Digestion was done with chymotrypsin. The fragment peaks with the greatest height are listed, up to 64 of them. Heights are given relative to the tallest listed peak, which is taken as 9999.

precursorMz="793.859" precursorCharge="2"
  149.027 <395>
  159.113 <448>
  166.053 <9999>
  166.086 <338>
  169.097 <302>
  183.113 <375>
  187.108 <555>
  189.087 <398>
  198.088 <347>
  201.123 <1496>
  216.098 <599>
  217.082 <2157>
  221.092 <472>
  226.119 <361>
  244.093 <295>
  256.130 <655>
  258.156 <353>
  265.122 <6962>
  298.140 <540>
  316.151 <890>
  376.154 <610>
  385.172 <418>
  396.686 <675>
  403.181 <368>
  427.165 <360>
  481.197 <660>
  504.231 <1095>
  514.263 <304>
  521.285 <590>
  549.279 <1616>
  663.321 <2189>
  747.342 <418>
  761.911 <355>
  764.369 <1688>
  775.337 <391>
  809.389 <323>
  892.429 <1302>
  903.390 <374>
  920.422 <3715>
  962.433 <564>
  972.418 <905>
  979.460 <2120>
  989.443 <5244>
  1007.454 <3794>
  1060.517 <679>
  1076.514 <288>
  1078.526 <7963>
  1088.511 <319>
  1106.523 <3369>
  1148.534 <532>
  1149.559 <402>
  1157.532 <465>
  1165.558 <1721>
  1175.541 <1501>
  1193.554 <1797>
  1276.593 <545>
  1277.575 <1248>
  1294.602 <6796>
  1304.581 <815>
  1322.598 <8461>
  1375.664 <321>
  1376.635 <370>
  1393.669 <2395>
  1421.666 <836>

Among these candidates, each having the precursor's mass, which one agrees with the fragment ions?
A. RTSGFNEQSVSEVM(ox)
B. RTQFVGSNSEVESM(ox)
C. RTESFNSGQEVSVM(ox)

A (RTSGFNEQSVSEVM(ox)).

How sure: confident, 99%
Matched peaks:
| m/z | ion |
|---|---|
| 159.113 | internal SV-CO |
| 166.053 | y1 |
| 169.097 | internal SV-H2O |
| 187.108 | internal SV |
| 189.087 | internal TS |
| 198.088 | internal QS-H2O |
| 201.123 | y2-CH4SO |
| 216.098 | internal QS |
| 217.082 | internal SE |
| 244.093 | internal NE |
| 258.156 | b2 |
| 265.122 | y2 |
| 298.140 | internal VSE-H2O |
| 316.151 | internal VSE |
| 376.154 | y3-H2O |
| 396.686 | b7++ |
| 403.181 | internal SVSE |
| 481.197 | y4 |
| 504.231 | b9++ |
| 521.285 | a5 |
| 549.279 | b5 |
| 663.321 | b6 |
| 775.337 | b7-NH3 |
| 892.429 | a8 |
| 903.390 | b8-NH3 |
| 920.422 | b8 |
| 979.460 | a9 |
| 989.443 | b9-H2O |
| 1007.454 | b9 |
| 1078.526 | a10 |
| 1088.511 | b10-H2O |
| 1106.523 | b10 |
| 1165.558 | a11 |
| 1175.541 | b11-H2O |
| 1193.554 | b11 |
| 1294.602 | a12 |
| 1304.581 | b12-H2O |
| 1322.598 | b12 |
| 1393.669 | a13 |
| 1421.666 | b13 |